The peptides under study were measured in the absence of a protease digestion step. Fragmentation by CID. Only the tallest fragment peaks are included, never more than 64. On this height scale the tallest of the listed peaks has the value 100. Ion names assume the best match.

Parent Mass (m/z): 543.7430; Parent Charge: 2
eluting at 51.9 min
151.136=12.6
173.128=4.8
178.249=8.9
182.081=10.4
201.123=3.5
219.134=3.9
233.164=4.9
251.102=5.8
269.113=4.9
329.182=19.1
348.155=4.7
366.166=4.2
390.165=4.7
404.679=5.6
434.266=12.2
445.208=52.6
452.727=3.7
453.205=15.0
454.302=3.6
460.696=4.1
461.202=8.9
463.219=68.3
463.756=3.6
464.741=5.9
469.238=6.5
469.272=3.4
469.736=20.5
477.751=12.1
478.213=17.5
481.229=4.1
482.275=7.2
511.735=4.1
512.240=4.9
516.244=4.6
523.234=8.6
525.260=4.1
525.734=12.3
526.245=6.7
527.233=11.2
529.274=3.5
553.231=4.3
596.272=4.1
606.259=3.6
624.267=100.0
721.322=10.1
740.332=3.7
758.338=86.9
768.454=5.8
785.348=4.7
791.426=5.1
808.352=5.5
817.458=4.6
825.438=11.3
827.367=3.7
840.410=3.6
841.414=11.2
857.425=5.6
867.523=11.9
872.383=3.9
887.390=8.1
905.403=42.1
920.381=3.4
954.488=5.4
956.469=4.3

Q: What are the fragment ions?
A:
182.081,y1 +Y
269.113,y2 +S
366.166,y3 +P
463.219,y4 +P
553.231,b4
624.267,b5 +A
721.322,b6 +P
905.403,b8 +PS
251.102,y2-H2O
348.155,y3-H2O
445.208,y4-H2O
516.244,y5-H2O
808.352,y7-H2O
606.259,b5-H2O
887.390,b8-H2O
596.272,a5
390.165,int(PYE)
461.202,int(PYEA)

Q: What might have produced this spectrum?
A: YPYEAPPSY
Match confidence: very strong, 98%
Next best: none